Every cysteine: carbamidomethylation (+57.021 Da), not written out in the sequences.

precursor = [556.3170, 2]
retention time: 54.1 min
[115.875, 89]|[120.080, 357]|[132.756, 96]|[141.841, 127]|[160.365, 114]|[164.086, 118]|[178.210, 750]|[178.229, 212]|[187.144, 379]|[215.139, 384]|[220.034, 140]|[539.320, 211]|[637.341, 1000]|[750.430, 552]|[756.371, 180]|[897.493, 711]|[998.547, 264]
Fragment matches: y4 = 637.34, y5 = 750.43, y6 = 897.49, y7 = 998.55, b2 = 215.14, a2 = 187.14, immonium F = 120.08
Peptide call: LTFLGK[+114.0429]YR
Confidence in the match: 0.99
Alternatives: none found
Modifications: a diglycine remnant of ubiquitin on K6
Formula: C52H82N14O13
Precursor mass error: +0.8 ppm
Matched intensity: 64%
Bond coverage: 4 of 7
Protein: Nuclear pore complex protein Nup85 (NUP85, Q9BW27)
Neutral mass: 1110.619 Da
Order not shown by the fragments: G5-R8

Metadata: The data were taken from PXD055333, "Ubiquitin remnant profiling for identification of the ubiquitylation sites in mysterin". Taxonomy: Homo sapiens. Experimental condition: strain: HEK293T; material: cells; extract: K-ε-GG ubiquitin remnant peptide enrichment. The protein sample was treated with trypsin for digestion. The instrument was Orbitrap Fusion Lumos, and the fragmentation method was HCD.